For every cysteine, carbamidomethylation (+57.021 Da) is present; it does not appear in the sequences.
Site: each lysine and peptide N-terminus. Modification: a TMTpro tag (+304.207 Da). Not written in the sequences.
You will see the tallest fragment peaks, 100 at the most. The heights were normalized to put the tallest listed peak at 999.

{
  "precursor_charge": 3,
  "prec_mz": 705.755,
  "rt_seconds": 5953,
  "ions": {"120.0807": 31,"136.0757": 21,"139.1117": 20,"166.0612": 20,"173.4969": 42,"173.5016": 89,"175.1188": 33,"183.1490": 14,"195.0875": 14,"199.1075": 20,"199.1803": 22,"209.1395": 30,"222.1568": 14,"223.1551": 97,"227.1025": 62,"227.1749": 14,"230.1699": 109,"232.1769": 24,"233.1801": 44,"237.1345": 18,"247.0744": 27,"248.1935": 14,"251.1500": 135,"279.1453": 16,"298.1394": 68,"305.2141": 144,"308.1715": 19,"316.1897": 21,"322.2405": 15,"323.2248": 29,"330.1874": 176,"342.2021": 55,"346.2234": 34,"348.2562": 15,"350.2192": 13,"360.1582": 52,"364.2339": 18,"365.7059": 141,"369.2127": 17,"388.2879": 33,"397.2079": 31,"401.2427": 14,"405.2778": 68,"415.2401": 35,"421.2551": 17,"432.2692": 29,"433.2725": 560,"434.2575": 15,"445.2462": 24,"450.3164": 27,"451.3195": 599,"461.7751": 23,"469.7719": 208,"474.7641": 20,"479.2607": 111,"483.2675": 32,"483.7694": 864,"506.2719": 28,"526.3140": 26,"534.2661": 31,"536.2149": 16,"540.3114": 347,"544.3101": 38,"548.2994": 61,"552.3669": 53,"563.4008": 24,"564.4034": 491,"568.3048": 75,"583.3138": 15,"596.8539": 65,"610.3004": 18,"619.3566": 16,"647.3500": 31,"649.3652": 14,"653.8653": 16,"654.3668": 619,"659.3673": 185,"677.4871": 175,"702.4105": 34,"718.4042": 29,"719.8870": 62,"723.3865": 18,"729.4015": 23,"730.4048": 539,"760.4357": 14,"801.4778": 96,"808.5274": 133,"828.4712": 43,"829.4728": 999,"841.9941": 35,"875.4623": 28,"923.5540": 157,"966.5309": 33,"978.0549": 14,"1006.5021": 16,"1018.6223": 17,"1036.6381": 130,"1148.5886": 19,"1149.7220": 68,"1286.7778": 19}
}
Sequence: QPEAVHLLDMILK (99%)
Molecular formula: C84[13C]14H165N19[15N]4O25S
Intensity explained: 79%
Backbone bonds with an ion: 11 of 12
Protein match: Nucleoporin 205 (Nup205, A0A8I5ZJ67)
Location: 73-85
Taxon: Rattus norvegicus
Measured neutral mass: 2114.243 Da
Order taken from the database: P2-E3
Identified fragments:
b5	829.4728
b6++	483.7694
b9++	654.3668
y1	451.3195
b1	433.2725
b4	730.4048
y2	564.4034
b7++	540.3114
b3	659.3673
y3	677.4871
y5	923.5540
cleaved tag	305.2141
int(HL)	251.1500
y4	808.5274
y6	1036.6381
int(HLLD)	479.2607
int(HL-CO)	223.1551
a5	801.4778
y7	1149.7220
a1	405.2778
int(PEA)	298.1394
b8++	596.8539
int(PE)	227.1025
b10++	719.8870
int(LLD)	342.2021
int(LDM)	360.1582
y12++	841.9941
a4	702.4105
b6	966.5309
int(PEAVHL)	647.3500
int(PEAV)	397.2079
int(PEAVH)	534.2661
int(VH-CO)	209.1395
int(DM)	247.0744
int(LL-CO)	199.1803
b6-H2O++	474.7641
int(PE-CO)	199.1075
y8	1286.7778
int(AVH)	308.1715
int(HLL)	364.2339
int(VH)	237.1345
y6-H2O	1018.6223
int(AVHL)	421.2551
int(LL)	227.1749
int(VHL)	350.2192

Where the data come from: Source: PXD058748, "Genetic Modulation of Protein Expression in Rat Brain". Organism of origin: Rattus norvegicus. The sample: material: whole brain. The proteins underwent trypsin digestion. Tandem mass spectra were obtained on Orbitrap Fusion by means of HCD fragmentation.